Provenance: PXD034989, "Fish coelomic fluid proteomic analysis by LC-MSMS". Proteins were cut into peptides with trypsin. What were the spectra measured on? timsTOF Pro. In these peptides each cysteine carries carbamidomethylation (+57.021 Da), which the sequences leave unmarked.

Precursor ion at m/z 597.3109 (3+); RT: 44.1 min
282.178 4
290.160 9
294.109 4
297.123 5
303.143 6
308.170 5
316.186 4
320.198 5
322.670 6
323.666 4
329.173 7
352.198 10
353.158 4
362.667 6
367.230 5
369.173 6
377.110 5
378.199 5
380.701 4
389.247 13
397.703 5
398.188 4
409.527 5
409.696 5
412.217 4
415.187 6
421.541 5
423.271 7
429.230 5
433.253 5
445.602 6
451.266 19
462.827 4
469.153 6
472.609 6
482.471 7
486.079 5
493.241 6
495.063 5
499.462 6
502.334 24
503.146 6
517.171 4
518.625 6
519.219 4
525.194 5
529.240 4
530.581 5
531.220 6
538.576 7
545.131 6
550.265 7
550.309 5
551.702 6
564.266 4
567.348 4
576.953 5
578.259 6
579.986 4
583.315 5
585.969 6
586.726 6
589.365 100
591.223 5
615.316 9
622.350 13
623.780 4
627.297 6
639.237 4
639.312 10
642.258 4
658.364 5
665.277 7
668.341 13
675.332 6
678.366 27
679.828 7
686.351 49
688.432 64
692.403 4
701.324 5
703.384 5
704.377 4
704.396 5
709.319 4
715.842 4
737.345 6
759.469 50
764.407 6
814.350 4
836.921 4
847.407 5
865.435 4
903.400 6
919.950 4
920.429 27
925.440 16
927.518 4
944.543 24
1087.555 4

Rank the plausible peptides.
{"M[Oxidation]EKPLACGQAVSITIR": 0.99}

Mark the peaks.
{"282.178": "internal PLA", "389.247": "y3", "415.187": "b7-NH3^2+", "502.334": "y4", "589.365": "y5", "615.316": "b5", "622.350": "b6-CH4SO", "668.341": "b6-H2O", "686.351": "b6", "688.432": "y6", "759.469": "y7", "903.400": "b8", "927.518": "y9-NH3", "944.543": "y9", "1087.555": "y10-NH3"}

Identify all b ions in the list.
b5, b6 and b8.

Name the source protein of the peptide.
Alpha-2-macroglobulin-like isoform X1 (LOC106599898, A0ABM3E324, Salmo salar), residues 480 to 495 (shared; other genes: 6).

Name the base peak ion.
m/z 589.365 is assigned as y5, that is, the last 5 residues (SITIR), charge 1+.

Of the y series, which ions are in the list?
y3, y4, y5, y6, y7 and y9.